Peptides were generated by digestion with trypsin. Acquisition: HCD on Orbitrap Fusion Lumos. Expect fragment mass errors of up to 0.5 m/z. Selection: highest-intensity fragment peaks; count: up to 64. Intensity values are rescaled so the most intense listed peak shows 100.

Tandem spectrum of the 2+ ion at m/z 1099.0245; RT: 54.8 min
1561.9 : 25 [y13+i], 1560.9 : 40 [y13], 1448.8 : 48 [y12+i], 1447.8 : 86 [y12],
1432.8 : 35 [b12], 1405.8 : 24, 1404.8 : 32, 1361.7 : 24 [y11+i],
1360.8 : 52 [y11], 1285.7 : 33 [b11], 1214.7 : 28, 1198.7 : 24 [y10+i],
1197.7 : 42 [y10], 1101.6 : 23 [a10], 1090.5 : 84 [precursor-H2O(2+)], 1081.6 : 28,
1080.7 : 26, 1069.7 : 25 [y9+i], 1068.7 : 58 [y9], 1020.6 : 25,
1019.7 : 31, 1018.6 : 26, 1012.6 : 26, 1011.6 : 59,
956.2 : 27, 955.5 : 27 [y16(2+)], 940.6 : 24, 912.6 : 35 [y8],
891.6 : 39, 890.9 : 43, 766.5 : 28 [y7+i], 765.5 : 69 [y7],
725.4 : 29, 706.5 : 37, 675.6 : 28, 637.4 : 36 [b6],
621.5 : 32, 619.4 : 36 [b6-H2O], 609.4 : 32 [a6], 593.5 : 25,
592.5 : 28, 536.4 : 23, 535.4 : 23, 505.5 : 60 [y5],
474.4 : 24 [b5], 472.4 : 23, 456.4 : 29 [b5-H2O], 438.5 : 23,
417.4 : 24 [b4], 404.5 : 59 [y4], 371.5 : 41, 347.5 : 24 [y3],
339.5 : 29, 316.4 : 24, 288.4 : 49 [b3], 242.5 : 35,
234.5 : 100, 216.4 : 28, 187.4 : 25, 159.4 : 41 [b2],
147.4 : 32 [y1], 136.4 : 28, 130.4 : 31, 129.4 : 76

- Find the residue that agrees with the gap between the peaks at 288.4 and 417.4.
  Observed difference: 129.0. Matching residue: glutamate (E). Residue mass: 129.0.

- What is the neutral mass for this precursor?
  Using (m/z − 1.00728) × 2, the mass is 2196.034 Da.

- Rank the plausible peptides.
  TGEEGYLSYERFPYTGLSK
Estimated confidence: high

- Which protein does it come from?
  Alkaline phosphatase (A0A913Y4T2), residues 80 to 98.